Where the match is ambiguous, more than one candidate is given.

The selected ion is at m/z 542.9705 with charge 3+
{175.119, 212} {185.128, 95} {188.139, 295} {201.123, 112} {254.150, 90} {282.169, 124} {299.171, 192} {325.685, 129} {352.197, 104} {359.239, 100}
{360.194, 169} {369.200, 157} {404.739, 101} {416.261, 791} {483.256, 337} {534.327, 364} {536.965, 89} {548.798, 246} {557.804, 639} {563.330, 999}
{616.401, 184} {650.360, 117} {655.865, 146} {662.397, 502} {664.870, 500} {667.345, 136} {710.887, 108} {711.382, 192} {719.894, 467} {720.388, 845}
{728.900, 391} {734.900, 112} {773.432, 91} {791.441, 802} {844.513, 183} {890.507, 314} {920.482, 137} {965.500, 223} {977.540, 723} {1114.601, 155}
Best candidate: (cam)-IQTIHSVEVFGAIR - leaning
Neutral mass: 1625.890 Da
Identified fragments: 175.119 [y1], 185.128 [int AI], 282.169 [y5++], 299.171 [b2], 325.685 [b5++], 352.197 [int TIH], 359.239 [y3], 360.194 [b6-H2O++], 369.200 [b6++], 416.261 [y4], 483.256 [b8++], 536.965 [prec-H2O+++], 548.798 [y10-H2O++], 557.804 [y10++], 563.330 [y5], 650.360 [b5], 655.865 [y12-H2O++], 662.397 [y6], 664.870 [y12++], 719.894 [y13-H2O++], 720.388 [y13-NH3++], 728.900 [y13++], 773.432 [y7-H2O], 791.441 [y7], 890.507 [y8], 965.500 [b8], 977.540 [y9], 1114.601 [y10]

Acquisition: Sample species: Arabidopsis thaliana. The digesting enzyme was trypsin.